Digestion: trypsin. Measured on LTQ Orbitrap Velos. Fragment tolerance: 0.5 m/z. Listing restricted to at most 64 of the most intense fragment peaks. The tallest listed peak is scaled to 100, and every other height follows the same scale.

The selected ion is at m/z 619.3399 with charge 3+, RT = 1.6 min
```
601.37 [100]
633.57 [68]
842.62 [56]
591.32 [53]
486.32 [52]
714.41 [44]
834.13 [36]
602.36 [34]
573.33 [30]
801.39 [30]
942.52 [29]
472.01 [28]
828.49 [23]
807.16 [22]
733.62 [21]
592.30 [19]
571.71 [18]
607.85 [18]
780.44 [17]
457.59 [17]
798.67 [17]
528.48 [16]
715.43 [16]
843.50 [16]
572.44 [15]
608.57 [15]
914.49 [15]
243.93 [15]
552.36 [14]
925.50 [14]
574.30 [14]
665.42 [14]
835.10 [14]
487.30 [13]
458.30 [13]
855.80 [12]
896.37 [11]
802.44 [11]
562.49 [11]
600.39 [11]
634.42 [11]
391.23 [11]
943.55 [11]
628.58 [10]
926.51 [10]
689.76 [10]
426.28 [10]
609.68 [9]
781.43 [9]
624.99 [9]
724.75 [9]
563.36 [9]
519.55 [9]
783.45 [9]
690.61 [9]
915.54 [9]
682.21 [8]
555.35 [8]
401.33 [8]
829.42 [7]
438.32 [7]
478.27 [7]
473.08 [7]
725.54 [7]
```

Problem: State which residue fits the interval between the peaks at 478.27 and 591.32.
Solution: Between the peaks lies a gap of 113.05, matching leucine or isoleucine (L/I), for which the residue mass is 113.08.

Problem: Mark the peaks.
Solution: 391.23 b4, 401.33 b8++, 472.01 y8++, 478.27 b5, 486.32 y4, 487.30 y4 13C, 528.48 y9++, 573.33 b6-H2O, 574.30 b6-H2O 13C, 591.32 b6, 592.30 b6 13C, 601.37 y5, 602.36 y5 13C, 628.58 b12++, 633.57 y11++, 714.41 y6, 715.43 y6 13C, 733.62 y13++, 783.45 b8-H2O, 801.39 b8, 802.44 b8 13C, 807.16 y14++, 828.49 y7, 829.42 y7 13C, 842.62 y15++, 914.49 b9, 915.54 b9 13C, 925.50 y8-NH3, 926.51 y8-NH3 13C, 942.52 y8, 943.55 y8 13C

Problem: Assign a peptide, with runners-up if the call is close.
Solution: TAAFSLPLLNNLDPELK
Conf.: very strong, 99%

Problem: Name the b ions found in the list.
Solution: b4, b5, b6, b8, b9 and b12.

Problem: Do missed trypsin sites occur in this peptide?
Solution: No.

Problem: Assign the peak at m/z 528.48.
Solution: The peak at m/z 528.48 is y9++: the last 9 residues (LNNLDPELK), charge 2+.